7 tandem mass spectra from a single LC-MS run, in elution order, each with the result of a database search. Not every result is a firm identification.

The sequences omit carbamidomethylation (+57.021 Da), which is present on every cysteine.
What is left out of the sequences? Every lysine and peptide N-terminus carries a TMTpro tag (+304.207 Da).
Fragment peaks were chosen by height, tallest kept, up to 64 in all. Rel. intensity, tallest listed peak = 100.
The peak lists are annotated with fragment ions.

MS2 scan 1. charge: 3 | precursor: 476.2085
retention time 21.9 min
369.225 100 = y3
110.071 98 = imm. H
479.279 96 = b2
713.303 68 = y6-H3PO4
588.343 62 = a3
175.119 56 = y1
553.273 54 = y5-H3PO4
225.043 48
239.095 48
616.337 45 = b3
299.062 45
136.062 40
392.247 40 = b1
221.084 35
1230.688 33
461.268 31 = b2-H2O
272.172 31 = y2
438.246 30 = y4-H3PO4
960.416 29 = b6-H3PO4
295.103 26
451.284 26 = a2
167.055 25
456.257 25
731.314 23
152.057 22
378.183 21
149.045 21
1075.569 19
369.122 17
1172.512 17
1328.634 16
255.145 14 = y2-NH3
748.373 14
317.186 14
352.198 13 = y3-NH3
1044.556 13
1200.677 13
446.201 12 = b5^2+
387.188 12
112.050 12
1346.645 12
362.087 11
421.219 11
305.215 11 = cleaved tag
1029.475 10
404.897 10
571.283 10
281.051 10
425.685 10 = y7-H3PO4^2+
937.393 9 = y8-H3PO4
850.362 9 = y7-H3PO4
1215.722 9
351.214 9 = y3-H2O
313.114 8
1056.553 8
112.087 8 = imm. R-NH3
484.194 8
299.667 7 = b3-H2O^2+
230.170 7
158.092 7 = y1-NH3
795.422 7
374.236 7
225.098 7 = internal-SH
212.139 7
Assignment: SSHCDS(+79.97)PPR (confidence 99%)
Elemental formula: C48[13C]7H89N16[15N]2O22PS; Bonds covered: 7 of 8

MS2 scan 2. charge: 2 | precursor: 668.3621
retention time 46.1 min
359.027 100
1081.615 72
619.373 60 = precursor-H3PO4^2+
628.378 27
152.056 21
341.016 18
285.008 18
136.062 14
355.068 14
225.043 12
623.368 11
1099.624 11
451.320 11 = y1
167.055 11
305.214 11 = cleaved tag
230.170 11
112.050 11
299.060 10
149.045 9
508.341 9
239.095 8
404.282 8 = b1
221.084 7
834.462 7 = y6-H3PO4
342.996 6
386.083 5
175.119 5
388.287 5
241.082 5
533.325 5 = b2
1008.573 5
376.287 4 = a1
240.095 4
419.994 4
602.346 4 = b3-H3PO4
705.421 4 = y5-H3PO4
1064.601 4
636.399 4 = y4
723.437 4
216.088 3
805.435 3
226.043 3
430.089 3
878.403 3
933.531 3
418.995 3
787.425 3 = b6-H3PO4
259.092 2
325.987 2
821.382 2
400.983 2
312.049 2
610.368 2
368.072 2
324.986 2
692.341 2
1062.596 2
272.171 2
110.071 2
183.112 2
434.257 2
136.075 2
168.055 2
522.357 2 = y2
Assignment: VES(+79.97)GGAK (confidence 98%)
Elemental formula: C42[13C]14H97N10[15N]4O20P; Bonds covered: 5 of 6

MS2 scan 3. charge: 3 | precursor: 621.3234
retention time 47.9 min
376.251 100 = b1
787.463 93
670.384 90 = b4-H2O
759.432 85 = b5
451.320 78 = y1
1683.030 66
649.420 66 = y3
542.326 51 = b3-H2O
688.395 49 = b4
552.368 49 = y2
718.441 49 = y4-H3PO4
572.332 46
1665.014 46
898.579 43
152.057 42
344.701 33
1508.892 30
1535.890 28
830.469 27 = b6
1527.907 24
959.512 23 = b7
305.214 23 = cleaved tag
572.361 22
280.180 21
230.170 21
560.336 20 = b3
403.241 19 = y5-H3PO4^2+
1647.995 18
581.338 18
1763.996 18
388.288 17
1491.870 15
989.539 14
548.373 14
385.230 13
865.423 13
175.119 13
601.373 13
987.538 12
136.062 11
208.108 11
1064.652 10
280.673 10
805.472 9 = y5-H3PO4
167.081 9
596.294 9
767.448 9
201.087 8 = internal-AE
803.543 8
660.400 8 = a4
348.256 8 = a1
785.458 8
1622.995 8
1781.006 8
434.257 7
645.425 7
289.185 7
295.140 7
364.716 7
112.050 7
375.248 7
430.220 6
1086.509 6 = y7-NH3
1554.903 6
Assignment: APSQAAESS(+79.97)PTK (confidence 95%)
Elemental formula: C64[13C]14H131N16[15N]4O29P; Bonds covered: 9 of 11

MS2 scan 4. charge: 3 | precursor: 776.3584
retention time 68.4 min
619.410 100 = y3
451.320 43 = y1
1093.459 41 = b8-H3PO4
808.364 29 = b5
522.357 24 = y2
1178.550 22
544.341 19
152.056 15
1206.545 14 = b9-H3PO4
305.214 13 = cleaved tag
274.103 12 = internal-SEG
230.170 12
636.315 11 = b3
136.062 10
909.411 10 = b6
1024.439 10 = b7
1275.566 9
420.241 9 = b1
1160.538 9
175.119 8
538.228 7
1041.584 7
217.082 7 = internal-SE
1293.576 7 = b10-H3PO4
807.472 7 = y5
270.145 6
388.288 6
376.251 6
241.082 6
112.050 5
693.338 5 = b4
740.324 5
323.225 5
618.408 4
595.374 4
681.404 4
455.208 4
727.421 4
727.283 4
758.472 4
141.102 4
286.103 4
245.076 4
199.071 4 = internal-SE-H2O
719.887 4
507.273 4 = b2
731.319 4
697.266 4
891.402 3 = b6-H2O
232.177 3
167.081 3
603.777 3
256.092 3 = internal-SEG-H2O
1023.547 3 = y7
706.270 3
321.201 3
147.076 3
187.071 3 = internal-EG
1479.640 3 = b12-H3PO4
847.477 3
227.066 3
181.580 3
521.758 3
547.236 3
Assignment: DSEGDTDS(+79.97)ISEGMPAK (confidence 99%)
Elemental formula: C80[13C]14H154N19[15N]4O40PS; Bonds covered: 12 of 15

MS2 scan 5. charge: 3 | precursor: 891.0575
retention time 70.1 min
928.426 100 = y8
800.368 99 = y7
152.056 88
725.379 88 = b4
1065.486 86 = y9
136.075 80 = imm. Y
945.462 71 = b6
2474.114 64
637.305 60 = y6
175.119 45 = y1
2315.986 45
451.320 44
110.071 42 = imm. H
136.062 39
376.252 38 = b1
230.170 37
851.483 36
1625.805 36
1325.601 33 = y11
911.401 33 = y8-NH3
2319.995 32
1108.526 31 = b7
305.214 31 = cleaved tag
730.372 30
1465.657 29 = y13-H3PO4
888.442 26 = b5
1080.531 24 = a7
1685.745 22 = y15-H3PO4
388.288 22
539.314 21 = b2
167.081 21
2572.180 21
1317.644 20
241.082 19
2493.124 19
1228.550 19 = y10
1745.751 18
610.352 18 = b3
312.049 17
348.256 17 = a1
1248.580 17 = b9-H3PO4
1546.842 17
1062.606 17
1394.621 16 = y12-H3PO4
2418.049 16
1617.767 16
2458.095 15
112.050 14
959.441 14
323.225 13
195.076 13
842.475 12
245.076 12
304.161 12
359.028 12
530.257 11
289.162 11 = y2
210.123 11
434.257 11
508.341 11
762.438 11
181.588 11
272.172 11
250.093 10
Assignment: AYADYGYAS(+79.97)PYHQYGGAYNR (confidence 99%)
Elemental formula: C113[13C]7H161N28[15N]2O38P; Bonds covered: 15 of 19

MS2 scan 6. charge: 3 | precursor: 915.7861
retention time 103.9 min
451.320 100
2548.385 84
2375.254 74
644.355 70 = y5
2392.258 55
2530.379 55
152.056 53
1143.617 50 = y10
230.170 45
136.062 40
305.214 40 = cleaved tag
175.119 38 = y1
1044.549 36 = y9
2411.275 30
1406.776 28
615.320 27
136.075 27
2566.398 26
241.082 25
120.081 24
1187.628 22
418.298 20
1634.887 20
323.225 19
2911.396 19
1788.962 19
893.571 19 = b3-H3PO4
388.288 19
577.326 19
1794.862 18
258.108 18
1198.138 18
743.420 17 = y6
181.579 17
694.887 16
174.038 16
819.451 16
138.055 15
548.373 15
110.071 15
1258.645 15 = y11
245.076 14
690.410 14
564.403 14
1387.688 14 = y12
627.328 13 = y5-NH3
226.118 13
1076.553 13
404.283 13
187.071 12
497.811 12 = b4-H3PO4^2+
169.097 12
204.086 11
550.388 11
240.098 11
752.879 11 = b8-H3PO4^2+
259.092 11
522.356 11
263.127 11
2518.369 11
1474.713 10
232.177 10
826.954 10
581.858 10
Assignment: KSS(+79.97)TVS(+79.97)EDVEATVPMLQR (confidence 40%); alternatively KS(+79.97)STVS(+79.97)EDVEATVPMLQR (confidence 25%); alternatively KSST(+79.97)VS(+79.97)EDVEATVPMLQR (confidence 20%); alternatively KSS(+79.97)T(+79.97)VSEDVEATVPMLQR (confidence 5%)
Same sequence; the site is what is uncertain.

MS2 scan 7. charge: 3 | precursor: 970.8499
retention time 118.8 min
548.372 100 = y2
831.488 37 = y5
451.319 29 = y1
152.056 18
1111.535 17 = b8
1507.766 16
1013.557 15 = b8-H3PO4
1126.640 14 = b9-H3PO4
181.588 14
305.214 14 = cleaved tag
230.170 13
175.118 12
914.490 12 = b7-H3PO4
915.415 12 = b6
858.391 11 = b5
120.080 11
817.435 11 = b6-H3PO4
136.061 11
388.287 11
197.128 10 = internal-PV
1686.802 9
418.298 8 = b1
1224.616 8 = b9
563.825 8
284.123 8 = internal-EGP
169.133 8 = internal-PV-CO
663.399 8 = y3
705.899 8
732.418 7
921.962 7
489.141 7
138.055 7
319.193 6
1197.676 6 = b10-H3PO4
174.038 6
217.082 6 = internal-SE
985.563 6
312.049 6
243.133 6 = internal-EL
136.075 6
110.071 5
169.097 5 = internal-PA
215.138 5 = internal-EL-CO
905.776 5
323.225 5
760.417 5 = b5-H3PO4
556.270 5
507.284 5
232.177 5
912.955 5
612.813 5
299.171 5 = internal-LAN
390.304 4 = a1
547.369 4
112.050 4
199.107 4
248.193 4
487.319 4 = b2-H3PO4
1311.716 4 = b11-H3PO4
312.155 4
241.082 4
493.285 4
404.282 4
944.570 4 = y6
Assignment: LS(+79.97)SGEGPVLANVSELELPADPK (confidence 75%); alternatively LSS(+79.97)GEGPVLANVSELELPADPK (confidence 25%)
Same sequence; the site is what is uncertain.

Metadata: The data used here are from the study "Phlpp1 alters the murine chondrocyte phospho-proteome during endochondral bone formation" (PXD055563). Sampled organism(s): Mus musculus. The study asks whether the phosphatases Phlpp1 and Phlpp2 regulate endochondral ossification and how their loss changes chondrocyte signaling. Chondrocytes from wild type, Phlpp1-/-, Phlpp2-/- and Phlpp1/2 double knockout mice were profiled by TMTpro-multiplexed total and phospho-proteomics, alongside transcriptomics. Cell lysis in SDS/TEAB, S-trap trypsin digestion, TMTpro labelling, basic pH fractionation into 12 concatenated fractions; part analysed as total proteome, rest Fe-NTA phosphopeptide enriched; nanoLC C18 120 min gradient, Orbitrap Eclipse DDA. The sample: material: chondrocytes; extract: phosphopeptide enriched (Fe-NTA); fraction: 06. Digestion protease: trypsin.